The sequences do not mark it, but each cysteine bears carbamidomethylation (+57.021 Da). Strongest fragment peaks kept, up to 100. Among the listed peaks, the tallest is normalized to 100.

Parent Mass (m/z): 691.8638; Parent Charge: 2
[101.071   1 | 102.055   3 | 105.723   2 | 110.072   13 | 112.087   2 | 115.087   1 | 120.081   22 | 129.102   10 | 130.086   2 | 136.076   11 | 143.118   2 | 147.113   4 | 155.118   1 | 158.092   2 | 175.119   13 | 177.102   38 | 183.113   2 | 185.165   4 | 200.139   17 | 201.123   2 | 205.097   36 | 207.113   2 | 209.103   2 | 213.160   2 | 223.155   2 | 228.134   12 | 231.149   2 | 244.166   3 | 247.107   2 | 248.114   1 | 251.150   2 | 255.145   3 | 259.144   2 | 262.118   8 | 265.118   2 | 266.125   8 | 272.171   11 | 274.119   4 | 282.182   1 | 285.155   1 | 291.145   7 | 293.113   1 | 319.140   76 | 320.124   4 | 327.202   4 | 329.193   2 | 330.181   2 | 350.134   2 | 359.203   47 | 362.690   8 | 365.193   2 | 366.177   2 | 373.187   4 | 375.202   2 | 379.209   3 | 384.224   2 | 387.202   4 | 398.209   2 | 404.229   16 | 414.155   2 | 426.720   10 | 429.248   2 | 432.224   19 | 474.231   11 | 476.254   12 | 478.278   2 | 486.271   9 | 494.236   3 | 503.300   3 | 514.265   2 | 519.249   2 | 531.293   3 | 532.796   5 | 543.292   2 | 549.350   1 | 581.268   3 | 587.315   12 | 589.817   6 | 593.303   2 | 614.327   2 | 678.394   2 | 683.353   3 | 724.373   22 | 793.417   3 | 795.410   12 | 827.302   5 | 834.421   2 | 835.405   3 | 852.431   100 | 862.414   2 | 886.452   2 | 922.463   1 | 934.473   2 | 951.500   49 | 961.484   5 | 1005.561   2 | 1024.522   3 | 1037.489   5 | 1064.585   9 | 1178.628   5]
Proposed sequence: GFNLVGAHIDSPR (confident, 99%)
Modifications: none
Theoretical neutral mass: 1381.7102 Da
Mass error: +2.0 ppm
Protein: M18 family aminopeptidase (Cthe_0726, A3DDD2)
Residues: 130-142
Measured neutral mass: 1381.713 Da
Annotation: 852.431: y_8; 319.140: b_3; 951.500: y_9; 359.203: y_3; 177.102: a_2; 205.097: b_2; 120.081: imm F; 724.373: y_6; 432.224: b_4; 200.139: internal NL-CO; 404.229: a_4; 175.119: y_1; 110.072: imm H; 587.315: y_5; 228.134: internal NL; 476.254: y_9 2+; 795.410: y_7; 272.171: y_2; 474.231: y_4; 426.720: y_8 2+; 1064.585: y_10; 362.690: y_6 2+; 262.118: internal FN; 266.125: internal GAH; 291.145: a_3; 589.817: y_11 2+; 532.796: y_10 2+; 1178.628: y_11; 185.165: internal LV-CO; 327.202: internal NLV; 683.353: prec-NH3 2+; 1024.522: b_10; 835.405: y_8-NH3; 503.300: a_5; 255.145: y_2-NH3; 379.209: internal GAHI; 531.293: b_5; 366.177: internal HID; 213.160: internal LV; 514.265: b_5-NH3; 223.155: internal HI-CO; 384.224: internal NLVG; 398.209: y_7 2+; 112.087: imm R-NH3; 834.421: y_8-H2O; 209.103: internal AH; 365.193: internal VGAH; 934.473: y_9-NH3; 158.092: y_1-NH3; 375.202: internal FNL; 251.150: internal HI

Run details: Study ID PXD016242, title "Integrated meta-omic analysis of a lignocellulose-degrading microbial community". Conditions of this sample: organism: SEM1b microbial consortium (Ruminiclostridium thermocellum, Coprothermobacter proteolyticus, Methanothermobacter thermautotrophicus and others); material: cells from culture; medium: spruce cellulose medium; time: 23 h. Proteolysis: trypsin. Spectra from Q Exactive, fragmentation method HCD.